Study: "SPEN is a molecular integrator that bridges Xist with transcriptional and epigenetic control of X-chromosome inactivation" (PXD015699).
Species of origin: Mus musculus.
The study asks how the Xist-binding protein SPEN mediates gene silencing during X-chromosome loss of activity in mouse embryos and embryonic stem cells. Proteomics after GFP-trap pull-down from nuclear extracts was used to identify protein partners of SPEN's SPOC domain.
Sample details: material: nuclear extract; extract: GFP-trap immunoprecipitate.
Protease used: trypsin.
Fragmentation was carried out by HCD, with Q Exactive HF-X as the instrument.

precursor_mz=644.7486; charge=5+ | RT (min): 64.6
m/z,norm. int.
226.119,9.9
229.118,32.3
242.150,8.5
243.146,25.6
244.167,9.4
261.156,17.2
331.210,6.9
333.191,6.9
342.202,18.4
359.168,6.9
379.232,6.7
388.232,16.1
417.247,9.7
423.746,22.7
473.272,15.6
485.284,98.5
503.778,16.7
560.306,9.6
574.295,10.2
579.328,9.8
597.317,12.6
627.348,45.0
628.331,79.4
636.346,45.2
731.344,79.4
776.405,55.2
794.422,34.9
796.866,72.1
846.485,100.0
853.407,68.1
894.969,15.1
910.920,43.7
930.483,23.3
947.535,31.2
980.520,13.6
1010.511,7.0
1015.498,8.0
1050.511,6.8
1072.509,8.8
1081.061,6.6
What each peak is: {"333.191": "y3", "579.328": "y5", "636.346": "y6", "846.485": "y8", "423.746": "y8 2+", "947.535": "y9", "359.168": "b3", "894.969": "b16 2+", "930.483": "b17 2+", "731.344": "b6-H2O"}
Peptide call: RSDQYVKKPGSLEATQAVNSLTPLGFVTGR
ID confidence: very likely, 90%
Modifications: none
Calculated monoisotopic mass: 3218.7048 Da
Mass error: +0.6 ppm
Intensity explained: 31%
Cleavages seen: 8 of 29
From protein: Little elongation complex subunit 1 (Ice1, E9Q286)
Protein positions: 408-437
Protein's organism: Mus musculus
Neutral mass: 3218.707 Da